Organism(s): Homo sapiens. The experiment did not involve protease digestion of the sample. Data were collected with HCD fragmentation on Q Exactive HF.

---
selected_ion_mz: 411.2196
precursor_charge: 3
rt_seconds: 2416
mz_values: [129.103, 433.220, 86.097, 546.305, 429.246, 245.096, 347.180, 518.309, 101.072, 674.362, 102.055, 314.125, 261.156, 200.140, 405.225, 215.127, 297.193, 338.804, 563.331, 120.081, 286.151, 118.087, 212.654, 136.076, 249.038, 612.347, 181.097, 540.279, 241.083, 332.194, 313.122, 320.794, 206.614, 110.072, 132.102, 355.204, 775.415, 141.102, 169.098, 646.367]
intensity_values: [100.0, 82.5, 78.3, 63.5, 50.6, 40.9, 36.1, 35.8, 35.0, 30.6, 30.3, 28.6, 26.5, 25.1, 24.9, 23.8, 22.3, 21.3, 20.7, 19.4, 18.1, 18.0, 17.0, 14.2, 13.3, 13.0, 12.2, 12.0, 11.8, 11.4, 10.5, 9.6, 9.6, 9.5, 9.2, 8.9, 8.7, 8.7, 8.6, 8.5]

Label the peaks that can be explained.
86.097,L/I immonium
101.072,Q immonium
102.055,E immonium
120.081,F immonium
141.102,int PA-28
169.098,int PA
200.140,int AK
206.614,y4-17(2+)
215.127,y4(2+)
261.156,y2
286.151,b2
297.193,int PAK
332.194,y3
405.225,a3
429.246,y4
433.220,b3
518.309,a4
540.279,y5-18
546.305,b4
646.367,a5
674.362,b5

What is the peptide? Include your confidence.
1. REFIQEPAKN: 0.99

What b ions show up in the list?
b2, b3, b4 and b5.